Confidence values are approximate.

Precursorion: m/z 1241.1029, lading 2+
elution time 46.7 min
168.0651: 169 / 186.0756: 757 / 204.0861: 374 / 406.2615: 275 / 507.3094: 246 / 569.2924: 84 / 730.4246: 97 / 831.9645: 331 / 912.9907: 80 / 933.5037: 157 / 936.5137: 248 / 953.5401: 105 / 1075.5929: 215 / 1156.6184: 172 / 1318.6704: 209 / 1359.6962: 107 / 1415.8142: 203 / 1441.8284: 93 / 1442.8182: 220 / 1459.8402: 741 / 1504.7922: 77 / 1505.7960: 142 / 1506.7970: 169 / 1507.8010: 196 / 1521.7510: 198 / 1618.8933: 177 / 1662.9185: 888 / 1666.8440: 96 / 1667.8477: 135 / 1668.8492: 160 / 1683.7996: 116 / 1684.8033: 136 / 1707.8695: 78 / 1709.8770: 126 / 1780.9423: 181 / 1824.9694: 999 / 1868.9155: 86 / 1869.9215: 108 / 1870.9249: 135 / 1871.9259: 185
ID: unknown

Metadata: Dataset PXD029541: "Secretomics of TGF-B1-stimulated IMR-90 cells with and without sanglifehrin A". The sample was taken from Homo sapiens. The sample: strain: IMR-90; material: lung fibroblast culture supernatant (secretome); method: TMT multiplexed, Orbitrap Fusion Lumos; extract: tryptic peptides. Proteolysis: trypsin.